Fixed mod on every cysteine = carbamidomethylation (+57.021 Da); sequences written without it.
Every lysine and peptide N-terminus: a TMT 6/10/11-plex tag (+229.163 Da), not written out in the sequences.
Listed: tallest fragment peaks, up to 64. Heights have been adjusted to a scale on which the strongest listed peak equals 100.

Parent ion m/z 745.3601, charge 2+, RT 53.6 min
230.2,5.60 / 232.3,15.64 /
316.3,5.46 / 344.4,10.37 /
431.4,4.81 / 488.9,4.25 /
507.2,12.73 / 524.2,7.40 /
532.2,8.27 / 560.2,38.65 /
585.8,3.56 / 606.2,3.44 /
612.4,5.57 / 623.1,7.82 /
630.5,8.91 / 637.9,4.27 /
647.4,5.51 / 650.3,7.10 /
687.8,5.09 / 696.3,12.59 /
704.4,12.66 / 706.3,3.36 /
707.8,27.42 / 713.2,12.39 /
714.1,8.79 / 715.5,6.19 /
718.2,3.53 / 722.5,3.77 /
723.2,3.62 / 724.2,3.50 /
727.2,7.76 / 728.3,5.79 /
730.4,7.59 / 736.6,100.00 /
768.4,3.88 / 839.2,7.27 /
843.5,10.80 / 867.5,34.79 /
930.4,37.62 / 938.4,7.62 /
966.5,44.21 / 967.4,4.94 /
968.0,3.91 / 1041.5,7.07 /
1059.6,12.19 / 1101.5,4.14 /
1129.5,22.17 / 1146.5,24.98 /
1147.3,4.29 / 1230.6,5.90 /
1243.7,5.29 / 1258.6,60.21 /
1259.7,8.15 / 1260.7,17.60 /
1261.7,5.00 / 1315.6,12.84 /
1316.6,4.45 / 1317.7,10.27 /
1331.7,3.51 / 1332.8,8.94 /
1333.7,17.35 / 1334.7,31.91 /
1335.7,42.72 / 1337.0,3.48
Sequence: NSESGYVYEGR (prob. 99%)
PTMs: only the fixed ones
Calculated mass: 1488.7048 Da
Precursor mass error: +0.6 ppm
Bonds covered: 9 of 10
Source protein: RRM domain-containing protein (PAPYR_5114, A0ABQ8UIK3)
Location: 470-480
Peptide ends: one end was not made by the enzyme
Interpreted peaks: [(232.3, "y2"), (316.3, "a1"), (344.4, "b1"), (431.4, "b2"), (507.2, "y4-NH3"), (524.2, "y4"), (560.2, "b3"), (647.4, "b4"), (704.4, "b5"), (736.6, "precursor-H2O^2"), (768.4, "y6-H2O"), (843.5, "y7"), (867.5, "b6"), (930.4, "y8"), (966.5, "b7"), (967.4, "b7 13C"), (1041.5, "y9-H2O"), (1059.6, "y9"), (1129.5, "b8 or y10-NH3"), (1146.5, "y10"), (1258.6, "b9"), (1259.7, "b9 13C"), (1315.6, "b10"), (1316.6, "b10 13C")]

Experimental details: The analysed material came from Paratrimastix pyriformis. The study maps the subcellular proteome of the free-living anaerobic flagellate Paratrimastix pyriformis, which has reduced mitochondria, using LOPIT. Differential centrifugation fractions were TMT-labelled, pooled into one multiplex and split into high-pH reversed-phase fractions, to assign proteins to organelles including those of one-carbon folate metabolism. Experimental condition: material: cells; tmt channels: differential centrifugation subcellular fractions (LOPIT). The digesting enzyme was trypsin. Acquisition: CID on Orbitrap Fusion. Fragment m/z values are accurate only to about 0.5.